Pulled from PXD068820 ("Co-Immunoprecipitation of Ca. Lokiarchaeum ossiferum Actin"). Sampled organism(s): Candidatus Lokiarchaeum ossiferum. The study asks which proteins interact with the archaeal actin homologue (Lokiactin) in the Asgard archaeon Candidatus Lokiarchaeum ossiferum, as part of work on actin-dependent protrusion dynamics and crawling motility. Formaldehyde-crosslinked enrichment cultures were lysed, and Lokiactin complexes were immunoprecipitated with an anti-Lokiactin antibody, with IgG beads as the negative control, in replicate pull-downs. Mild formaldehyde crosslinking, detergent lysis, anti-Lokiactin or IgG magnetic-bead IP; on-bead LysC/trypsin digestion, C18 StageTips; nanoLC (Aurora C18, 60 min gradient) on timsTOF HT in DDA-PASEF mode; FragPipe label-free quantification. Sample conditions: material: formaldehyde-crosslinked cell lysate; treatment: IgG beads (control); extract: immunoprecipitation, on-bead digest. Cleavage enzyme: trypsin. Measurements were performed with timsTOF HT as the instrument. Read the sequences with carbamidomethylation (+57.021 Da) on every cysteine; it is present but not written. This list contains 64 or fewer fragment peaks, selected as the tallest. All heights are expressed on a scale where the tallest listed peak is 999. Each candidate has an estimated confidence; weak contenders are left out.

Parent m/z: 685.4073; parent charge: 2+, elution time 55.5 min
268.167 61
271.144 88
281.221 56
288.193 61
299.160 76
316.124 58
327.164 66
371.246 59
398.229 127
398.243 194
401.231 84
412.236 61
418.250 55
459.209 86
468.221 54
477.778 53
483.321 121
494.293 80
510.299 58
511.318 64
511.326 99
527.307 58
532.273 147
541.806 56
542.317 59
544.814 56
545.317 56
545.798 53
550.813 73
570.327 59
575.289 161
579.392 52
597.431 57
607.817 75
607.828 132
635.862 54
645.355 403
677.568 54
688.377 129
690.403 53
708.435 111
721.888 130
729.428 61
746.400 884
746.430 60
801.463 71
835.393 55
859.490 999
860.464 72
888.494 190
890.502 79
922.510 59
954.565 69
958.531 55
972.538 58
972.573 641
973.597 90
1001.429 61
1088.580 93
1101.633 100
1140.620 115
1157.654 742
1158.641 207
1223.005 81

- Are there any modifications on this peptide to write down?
  Nope.

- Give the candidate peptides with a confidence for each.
  VIGQILTLEDLR 0.99

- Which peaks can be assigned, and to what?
  398.243 b4
459.209 TLED internal
477.778 y8-H2O 2+
494.293 b5-NH3
511.326 b5
532.273 y4
541.806 y9-H2O 2+
542.317 y9-NH3 2+
550.813 y9 2+
570.327 y10-H2O 2+
635.862 y11 2+
645.355 y5
708.435 b7-NH3
746.400 y6
859.490 y7
954.565 y8-H2O
972.573 y8
1140.620 y10-NH3
1157.654 y10

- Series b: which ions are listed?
  b4 and b5.

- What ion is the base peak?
  m/z 859.490 corresponds to y7, i.e. the last 7 residues (LTLEDLR), charge 1+.

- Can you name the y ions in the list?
  y4, y5, y6, y7, y8, y9, y10 and y11.